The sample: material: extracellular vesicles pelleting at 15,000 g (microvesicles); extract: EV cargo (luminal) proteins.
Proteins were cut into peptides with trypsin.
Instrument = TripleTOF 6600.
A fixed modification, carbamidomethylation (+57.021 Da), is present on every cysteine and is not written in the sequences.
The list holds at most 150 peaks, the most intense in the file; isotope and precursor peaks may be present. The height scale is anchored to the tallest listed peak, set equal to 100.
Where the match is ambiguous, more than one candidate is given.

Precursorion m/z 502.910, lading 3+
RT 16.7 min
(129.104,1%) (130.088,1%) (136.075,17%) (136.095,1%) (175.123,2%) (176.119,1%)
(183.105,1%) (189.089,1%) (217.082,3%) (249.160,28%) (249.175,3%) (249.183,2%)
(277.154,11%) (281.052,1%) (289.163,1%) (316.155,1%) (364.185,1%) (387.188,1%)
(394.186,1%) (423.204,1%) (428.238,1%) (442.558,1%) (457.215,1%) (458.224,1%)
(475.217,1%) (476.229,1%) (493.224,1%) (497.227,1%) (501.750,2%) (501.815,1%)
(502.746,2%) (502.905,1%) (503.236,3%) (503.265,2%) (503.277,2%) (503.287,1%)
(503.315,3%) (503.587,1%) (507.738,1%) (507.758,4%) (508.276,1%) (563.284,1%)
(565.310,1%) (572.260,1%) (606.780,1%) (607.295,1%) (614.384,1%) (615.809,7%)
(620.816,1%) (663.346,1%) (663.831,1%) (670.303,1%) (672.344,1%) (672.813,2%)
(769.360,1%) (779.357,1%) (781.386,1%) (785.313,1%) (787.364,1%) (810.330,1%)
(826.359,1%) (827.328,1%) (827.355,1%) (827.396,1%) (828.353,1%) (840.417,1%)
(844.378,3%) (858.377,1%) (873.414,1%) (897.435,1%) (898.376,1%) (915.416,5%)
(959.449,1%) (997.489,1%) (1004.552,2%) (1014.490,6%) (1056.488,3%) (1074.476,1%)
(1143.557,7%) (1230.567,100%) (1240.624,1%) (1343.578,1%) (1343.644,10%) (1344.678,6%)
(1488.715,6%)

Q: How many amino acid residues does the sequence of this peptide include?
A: Peptide length = 13 residues.

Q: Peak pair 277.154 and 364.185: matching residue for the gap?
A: A gap of 87.031 fits serine (S), residue mass 87.032.

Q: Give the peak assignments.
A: 136.075 = Y immonium, 217.082 = internal SE, 249.160 = a2, 277.154 = b2, 364.185 = b3, 387.188 = internal SEVA, 394.186 = y6++, 428.238 = y3-H2O, 458.224 = y8++, 475.217 = b4-H2O, 493.224 = b4, 497.227 = parent-NH3+++, 507.758 = y9++, 572.260 = y10++, 606.780 = y11-H2O++, 672.344 = y12++, 769.360 = y6-H2O, 787.364 = y6, 827.355 = y7-NH3, 844.378 = y7, 915.416 = y8, 1014.490 = y9, 1143.557 = y10, 1230.567 = y11, 1343.644 = y12

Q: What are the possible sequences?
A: YLSEVAGPEDRDR
Estimated probability: 99%